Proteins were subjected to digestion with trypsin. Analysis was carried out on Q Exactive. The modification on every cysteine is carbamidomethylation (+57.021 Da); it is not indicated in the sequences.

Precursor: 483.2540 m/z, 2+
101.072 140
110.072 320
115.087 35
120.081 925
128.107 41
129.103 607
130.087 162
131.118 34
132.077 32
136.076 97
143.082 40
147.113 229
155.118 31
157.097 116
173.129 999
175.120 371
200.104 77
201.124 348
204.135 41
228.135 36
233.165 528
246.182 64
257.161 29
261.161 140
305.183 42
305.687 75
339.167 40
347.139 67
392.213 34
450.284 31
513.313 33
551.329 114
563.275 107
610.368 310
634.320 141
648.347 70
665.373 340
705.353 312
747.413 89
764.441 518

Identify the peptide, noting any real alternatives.
FLAAGNSTGK - 0.99

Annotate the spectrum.
immonium F at 120.081; y1-H2O at 129.103; a2 at 233.165; y8 at 705.353; y1 at 147.113; y1-NH3 at 130.087; y7 at 634.320; b2 at 261.161; y6 at 563.275; internal AAG at 200.104; y3 at 305.183; y2 at 204.135; y4 at 392.213

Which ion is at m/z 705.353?
m/z 705.353 is assigned as y8, that is, the last 8 residues (AAGNSTGK), charge 1+.